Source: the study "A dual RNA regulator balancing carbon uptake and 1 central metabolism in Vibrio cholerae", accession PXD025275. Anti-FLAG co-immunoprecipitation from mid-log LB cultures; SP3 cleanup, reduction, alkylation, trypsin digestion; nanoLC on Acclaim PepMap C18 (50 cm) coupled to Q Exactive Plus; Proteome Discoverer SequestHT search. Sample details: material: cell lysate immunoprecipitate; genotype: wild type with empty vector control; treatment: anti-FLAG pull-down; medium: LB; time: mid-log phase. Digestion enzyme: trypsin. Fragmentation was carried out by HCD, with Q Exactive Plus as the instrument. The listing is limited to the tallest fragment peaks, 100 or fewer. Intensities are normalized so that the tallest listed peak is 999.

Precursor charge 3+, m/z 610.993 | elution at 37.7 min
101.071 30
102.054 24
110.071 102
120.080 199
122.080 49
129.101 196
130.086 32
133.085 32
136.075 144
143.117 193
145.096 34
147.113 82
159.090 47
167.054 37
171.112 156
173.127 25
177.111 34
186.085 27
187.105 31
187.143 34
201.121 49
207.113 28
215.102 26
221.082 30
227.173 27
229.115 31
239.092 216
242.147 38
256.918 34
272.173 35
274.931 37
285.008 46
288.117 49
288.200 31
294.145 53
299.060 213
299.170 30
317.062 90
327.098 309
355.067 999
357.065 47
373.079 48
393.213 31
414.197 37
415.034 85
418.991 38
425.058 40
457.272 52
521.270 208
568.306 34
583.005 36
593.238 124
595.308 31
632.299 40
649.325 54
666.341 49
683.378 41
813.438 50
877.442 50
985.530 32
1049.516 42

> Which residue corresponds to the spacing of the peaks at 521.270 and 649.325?
Here the gap is 128.055, a match for glutamine (Q) with its residue mass of 128.059.

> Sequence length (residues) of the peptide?
Peptide length = 18 residues.

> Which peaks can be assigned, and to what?
m/z 101.07: Imm-Q
m/z 129.10: y1-H2O
m/z 130.09: y1-NH3
m/z 143.12: a2
m/z 147.11: y1
m/z 171.11: b2
m/z 242.15: b3
m/z 288.12: int. TAD
m/z 294.15: y2
m/z 299.17: int. ANL
m/z 393.21: y3
m/z 414.20: int. ANLD
m/z 457.27: y5-CH4SO
m/z 521.27: y5
m/z 632.30: y6-NH3
m/z 649.33: y6
m/z 666.34: b7-NH3
m/z 683.38: b7
m/z 813.44: y8-CH4SO
m/z 877.44: y8
m/z 1049.52: y10

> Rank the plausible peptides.
AVANLDVVTADLQGAVM[+15.9949]K (high)

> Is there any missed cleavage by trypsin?
None.

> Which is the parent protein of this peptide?
Chemotaxis protein CheA (VC_2063, Q9KQD7), residues 437 to 454.

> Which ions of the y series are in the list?
y1, y2, y3, y5, y6, y8 and y10.

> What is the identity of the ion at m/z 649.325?
You are looking at y6 at m/z 649.325, which corresponds to the last 6 residues (QGAVMK), charge 1+.